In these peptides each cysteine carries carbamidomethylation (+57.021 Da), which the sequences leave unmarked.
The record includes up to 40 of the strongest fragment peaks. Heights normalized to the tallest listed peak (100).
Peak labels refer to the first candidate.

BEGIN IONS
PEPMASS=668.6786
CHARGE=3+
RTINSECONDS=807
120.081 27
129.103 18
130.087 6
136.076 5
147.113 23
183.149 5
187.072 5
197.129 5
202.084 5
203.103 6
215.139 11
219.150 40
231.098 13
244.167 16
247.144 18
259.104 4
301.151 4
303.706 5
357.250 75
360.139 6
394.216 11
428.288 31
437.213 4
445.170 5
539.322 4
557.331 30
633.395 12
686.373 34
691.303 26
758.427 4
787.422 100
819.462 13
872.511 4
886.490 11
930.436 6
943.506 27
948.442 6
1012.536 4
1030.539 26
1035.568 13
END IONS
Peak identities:
y(7) 787.422
y(3) 357.250
internal VF-28 219.150
y(6) 686.373
y(4) 428.288
y(5) 557.331
y(9) 943.506
imm. F 120.081
y(10) 1030.539
y(1) 147.113
y(1)-18 129.103
internal VF 247.144
internal TE 231.098
y(7)^2 394.216
y(8) 886.490
y(1)-17 130.087
internal TE-28 203.103
internal TEE 360.139
internal AD 187.072
internal SN 202.084
y(10)-18 1012.536
internal SNG 259.104
b(5)-17^2 301.151
y(5)-18 539.322
Assignment: (+42.01)-KVFSNGADLSGVTEEAPLK, highly likely
Modifications: acetylation on the N-terminus
Error: -3.6 ppm
Share of listed intensity explained: 79%
Backbone bonds with an ion: 9 of 18
Protein: Alpha-1-antitrypsin (SERPINA1, P01009)
Observed mass: 2003.014 Da
Order taken from the database: K1-L9, P17-L18

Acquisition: The sample was obtained from Homo sapiens. The technique used to fragment the peptides was HCD.